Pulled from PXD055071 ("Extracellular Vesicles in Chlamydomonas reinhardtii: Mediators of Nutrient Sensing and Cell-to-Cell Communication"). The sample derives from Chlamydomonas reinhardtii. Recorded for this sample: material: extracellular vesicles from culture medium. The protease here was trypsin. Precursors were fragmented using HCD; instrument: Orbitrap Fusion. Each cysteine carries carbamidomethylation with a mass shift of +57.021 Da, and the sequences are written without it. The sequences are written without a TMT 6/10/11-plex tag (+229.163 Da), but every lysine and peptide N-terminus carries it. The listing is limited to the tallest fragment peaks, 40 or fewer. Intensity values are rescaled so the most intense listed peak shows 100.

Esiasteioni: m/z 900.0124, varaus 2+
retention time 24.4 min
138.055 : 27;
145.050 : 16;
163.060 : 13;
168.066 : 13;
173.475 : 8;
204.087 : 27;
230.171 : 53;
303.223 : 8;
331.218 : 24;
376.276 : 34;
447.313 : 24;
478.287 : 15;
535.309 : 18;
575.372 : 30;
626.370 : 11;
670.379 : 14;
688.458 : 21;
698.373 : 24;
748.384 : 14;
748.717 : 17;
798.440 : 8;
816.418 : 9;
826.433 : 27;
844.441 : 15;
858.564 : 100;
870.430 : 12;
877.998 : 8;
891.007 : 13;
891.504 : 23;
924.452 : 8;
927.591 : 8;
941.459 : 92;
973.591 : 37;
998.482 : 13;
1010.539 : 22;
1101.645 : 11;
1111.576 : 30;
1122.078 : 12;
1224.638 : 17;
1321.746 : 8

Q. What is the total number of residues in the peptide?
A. Length: 12 residues.

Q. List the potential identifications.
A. {"TFGYQN(deam)GIIQAK": "99%"}

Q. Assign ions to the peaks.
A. 230.17 intact tag, 303.22 a1, 331.22 b1, 376.28 y1, 447.31 y2, 478.29 b2, 535.31 b3, 575.37 y3, 670.38 a4, 688.46 y4, 698.37 b4, 798.44 a5, 826.43 b5, 858.56 y6, 891.01 prec-H2O^2, 891.50 prec-NH3^2, 941.46 b6, 973.59 y7, 998.48 b7, 1101.65 y8, 1321.75 y10

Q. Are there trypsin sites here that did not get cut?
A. Count: 0.

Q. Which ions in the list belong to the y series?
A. y1, y2, y3, y4, y6, y7, y8 and y10.

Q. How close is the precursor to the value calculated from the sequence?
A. The calculated value is m/z 900.0088, and the resulting error is +4.0 ppm.

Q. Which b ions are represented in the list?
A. b1, b2, b3, b4, b5, b6 and b7.